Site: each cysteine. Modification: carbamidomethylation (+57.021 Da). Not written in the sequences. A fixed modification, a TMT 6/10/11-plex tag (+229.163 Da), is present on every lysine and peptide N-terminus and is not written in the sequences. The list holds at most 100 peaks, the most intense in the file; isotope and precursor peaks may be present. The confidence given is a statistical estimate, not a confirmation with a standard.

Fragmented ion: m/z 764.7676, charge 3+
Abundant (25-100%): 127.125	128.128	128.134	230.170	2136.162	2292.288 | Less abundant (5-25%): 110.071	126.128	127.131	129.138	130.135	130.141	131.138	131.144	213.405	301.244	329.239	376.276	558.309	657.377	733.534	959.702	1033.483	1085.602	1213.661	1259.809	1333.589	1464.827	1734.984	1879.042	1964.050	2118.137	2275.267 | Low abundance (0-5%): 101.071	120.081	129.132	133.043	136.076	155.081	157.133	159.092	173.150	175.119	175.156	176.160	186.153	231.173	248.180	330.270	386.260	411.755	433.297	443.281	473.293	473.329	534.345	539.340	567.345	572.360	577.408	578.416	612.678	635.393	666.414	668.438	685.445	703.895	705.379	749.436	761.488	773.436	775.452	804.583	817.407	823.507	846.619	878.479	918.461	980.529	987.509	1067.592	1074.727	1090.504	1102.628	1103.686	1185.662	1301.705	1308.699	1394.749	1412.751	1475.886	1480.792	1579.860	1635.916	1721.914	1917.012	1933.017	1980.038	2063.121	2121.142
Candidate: VNDVCTN[Deamidated]GQDLIKK
ID confidence: 99%
Mods: deamidation on N7
Calculated mass: 2291.2764 Da
Bonds covered: 13 of 13
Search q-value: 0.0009
Source protein: Spectrin alpha chain, non-erythrocytic 1 (SPTAN1, Q13813)
Organism: Homo sapiens
Order not fixed by the main ion series: none
Annotation:
ion	m/z
immonium Q	101.071
tag reporter	126.128
tag reporter	127.125
tag reporter	127.131
tag reporter	128.128
tag reporter	128.134
tag reporter	129.132
tag reporter	129.138
tag reporter	130.135
tag reporter	130.141
tag reporter	131.138
tag reporter	131.144
immonium C(cam)	133.043
intact tag	230.170
intact tag iso1	231.173
a1	301.244
b1	329.239
y1	376.276
b2	443.281
b3	558.309
b4	657.377
y2	733.534
b5	817.407
y3	846.619
b6	918.461
y4	959.702
b7	1033.483
y5	1074.727
b8	1090.504
y7	1259.809
b10	1333.589
y9	1475.886
y10	1635.916
y11	1734.984
b13	1917.012
y13	1964.050
p	2292.288

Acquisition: Material from Homo sapiens was analysed. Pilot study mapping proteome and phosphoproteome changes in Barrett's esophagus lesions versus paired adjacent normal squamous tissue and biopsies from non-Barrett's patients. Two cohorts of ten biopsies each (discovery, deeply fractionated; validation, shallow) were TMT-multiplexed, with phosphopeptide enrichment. Experimental condition: material: esophageal biopsy; multiplexed: Barrett's esophagus, paired adjacent normal and non-Barrett's control biopsies. Digest: trypsin. Instrument for these spectra: Q Exactive HF-X. Peaks come from MaxQuant's processed lists, in which most multiply charged fragments are given as 1+.